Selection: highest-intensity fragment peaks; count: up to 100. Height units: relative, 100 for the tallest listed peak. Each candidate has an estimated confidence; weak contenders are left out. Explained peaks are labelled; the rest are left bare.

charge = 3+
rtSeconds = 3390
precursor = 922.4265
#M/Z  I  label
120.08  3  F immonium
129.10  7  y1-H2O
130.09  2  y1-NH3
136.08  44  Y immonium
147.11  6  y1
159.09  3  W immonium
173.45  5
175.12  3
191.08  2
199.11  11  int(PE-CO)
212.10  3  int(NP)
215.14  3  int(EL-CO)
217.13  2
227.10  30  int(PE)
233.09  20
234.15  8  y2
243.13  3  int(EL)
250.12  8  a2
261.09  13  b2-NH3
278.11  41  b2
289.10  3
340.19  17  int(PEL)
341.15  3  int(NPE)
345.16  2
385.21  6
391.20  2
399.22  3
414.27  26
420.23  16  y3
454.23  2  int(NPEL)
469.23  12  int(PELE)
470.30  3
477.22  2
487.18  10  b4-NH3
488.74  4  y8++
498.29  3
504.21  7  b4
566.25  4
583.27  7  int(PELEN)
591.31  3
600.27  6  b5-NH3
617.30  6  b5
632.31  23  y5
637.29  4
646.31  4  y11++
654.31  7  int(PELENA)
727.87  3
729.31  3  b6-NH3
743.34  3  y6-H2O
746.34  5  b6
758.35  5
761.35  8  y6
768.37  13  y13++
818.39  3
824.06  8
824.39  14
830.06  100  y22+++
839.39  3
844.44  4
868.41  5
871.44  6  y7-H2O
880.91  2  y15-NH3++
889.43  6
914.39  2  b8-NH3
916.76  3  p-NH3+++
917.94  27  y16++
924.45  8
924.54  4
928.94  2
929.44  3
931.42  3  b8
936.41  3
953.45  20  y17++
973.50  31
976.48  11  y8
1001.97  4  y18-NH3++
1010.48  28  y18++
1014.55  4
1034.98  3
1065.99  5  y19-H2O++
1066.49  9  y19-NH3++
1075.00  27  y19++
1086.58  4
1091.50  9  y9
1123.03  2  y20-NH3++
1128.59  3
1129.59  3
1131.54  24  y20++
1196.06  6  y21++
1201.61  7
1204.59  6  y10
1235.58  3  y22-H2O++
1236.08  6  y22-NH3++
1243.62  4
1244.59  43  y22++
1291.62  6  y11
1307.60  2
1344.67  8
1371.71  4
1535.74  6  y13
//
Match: YNPELENAGQNPFSLDSKEPDWSK [99%]
PTMs: none | Chemical formula: C122H177N31O43 | Theoretical neutral mass: 2764.2617 Da | Error: -1.4 ppm | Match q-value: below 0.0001 | Observed mass: 2764.258 Da | Stretches of unproven order: Y1-N2, G9-N11, P12-F13, S17-K18, P20-D21

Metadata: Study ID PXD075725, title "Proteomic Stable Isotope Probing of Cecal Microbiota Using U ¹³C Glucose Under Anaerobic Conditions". Conditions of this sample: organism: mouse cecal microbiota; treatment: 100% U-13C glucose labelling; medium: deoxygenated M9 medium with 0.3 g/L sodium thioglycolate; setting: anaerobic incubation. Protease used: trypsin. Mass spectrometer: Orbitrap Fusion Lumos. Fragmentation method: HCD.